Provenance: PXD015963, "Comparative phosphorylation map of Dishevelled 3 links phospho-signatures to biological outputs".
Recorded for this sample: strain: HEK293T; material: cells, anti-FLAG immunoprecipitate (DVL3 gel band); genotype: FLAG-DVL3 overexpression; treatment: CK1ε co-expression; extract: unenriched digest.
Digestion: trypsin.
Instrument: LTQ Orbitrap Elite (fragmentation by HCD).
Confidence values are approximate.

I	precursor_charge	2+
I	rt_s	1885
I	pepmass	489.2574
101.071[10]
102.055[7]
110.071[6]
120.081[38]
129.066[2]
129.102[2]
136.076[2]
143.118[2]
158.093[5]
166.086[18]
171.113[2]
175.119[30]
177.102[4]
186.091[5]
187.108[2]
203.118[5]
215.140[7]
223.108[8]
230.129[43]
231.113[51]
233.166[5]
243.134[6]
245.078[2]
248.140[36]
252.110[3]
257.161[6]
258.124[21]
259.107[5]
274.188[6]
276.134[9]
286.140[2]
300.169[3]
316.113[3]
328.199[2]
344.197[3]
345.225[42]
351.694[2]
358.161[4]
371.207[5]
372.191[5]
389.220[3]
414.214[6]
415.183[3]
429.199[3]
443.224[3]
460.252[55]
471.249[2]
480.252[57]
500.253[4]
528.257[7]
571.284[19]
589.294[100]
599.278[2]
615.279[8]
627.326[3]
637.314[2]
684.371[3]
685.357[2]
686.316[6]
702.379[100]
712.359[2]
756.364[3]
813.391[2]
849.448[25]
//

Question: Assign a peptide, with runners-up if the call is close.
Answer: QFLEDAVR
Estimated confidence: very high, 99%
Other candidates: none close

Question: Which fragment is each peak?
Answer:
m/z 175.119: y(1)
m/z 274.188: y(2)
m/z 345.225: y(3)
m/z 460.252: y(4)
m/z 589.294: y(5)
m/z 702.379: y(6)
m/z 351.694: y(6)++
m/z 849.448: y(7)
m/z 276.134: b(2)
m/z 389.220: b(3)
m/z 158.093: y(1)-NH3
m/z 257.161: y(2)-NH3
m/z 328.199: y(3)-NH3
m/z 443.224: y(4)-NH3
m/z 571.284: y(5)-H2O
m/z 684.371: y(6)-H2O
m/z 685.357: y(6)-NH3
m/z 258.124: b(2)-H2O
m/z 259.107: b(2)-NH3
m/z 371.207: b(3)-H2O
m/z 372.191: b(3)-NH3
m/z 500.253: b(4)-H2O
m/z 615.279: b(5)-H2O
m/z 686.316: b(6)-H2O
m/z 101.071: a(1)
m/z 248.140: a(2)
m/z 480.252: precursor-H2O++
m/z 143.118: int AV-CO
m/z 171.113: int AV
m/z 215.140: int LE-CO
m/z 243.134: int LE
m/z 245.078: int ED
m/z 286.140: int DAV
m/z 316.113: int EDA
m/z 358.161: int LED
m/z 415.183: int EDAV
m/z 429.199: int LEDA
m/z 102.055: imm E
m/z 120.081: imm F